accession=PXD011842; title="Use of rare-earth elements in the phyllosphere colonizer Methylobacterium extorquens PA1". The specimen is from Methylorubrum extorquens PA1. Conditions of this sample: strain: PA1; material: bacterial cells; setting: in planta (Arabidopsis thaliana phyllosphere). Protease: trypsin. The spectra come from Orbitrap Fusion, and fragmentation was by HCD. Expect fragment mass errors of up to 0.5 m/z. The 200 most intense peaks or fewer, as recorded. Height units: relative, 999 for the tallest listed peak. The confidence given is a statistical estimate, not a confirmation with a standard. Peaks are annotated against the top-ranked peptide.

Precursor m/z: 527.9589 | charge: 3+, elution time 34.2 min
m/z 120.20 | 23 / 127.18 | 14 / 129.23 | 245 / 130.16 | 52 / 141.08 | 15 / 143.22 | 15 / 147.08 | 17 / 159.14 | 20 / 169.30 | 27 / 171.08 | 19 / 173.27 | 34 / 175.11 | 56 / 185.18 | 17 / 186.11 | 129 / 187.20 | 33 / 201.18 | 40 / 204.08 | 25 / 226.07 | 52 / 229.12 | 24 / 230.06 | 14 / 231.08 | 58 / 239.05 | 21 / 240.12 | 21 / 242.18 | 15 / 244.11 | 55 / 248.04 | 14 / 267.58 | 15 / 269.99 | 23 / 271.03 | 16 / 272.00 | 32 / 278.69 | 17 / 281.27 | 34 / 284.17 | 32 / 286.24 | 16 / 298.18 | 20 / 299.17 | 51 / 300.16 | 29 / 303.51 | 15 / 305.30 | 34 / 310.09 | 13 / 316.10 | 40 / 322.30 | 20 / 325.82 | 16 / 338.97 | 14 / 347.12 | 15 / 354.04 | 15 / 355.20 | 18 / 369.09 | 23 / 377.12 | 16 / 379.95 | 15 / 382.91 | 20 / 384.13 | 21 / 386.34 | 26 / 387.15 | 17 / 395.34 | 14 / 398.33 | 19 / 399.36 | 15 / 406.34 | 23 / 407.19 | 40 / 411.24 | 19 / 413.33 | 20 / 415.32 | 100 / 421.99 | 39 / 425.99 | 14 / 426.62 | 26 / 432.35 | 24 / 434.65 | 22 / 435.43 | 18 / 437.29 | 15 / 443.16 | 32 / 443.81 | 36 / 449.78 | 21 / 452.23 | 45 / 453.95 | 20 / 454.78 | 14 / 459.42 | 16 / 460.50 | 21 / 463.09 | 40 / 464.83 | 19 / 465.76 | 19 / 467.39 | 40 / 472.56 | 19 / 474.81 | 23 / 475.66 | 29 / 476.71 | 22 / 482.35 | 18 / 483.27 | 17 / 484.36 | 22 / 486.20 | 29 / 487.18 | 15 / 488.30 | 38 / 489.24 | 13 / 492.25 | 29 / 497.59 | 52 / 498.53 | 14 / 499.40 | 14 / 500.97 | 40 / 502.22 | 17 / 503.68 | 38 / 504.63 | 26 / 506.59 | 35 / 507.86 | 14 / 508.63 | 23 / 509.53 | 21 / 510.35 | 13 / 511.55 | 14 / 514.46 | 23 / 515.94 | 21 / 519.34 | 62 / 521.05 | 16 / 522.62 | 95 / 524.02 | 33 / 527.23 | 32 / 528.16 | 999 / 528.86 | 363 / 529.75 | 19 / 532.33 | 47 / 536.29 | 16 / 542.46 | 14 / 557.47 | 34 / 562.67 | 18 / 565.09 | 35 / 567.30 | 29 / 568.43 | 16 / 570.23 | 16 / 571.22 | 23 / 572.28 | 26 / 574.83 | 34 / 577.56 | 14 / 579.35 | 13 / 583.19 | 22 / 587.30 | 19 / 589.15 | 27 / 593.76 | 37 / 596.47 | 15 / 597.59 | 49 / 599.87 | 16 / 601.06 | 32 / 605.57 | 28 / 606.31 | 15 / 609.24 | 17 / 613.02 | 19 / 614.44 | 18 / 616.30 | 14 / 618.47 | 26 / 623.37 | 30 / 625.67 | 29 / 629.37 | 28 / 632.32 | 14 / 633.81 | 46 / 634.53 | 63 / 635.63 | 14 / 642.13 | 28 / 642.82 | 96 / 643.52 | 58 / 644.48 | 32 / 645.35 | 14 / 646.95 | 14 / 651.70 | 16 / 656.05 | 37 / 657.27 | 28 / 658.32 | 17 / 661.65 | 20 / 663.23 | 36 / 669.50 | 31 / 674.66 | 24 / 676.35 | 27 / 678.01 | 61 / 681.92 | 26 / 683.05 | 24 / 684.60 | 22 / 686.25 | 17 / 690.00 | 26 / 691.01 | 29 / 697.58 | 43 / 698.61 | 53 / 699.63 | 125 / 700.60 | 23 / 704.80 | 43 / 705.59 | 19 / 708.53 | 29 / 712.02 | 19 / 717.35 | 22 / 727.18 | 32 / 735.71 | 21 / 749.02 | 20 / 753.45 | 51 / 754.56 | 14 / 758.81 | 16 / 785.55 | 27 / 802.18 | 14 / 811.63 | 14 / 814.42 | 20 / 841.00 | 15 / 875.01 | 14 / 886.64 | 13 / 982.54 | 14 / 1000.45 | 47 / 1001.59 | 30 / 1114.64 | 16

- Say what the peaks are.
  147.08 y1+ +K
204.08 y2+ +G
519.34 y5+ +ITT
386.34 y7++ +HD
1000.45 y9+ +DN
500.97 y9++
557.47 y10++ +I
642.82 y12++ +GL
186.11 b2+ +GK
299.17 b3+ +I
474.81 b9++
532.33 b10++ +D
129.23 y1-H2O+
616.30 y6-H2O+
452.23 b5-NH3+
1001.59 y9+ isotope

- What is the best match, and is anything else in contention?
  GKIGLIDNHDITTGK
Confidence in the match: very high, 99%
Next best: none close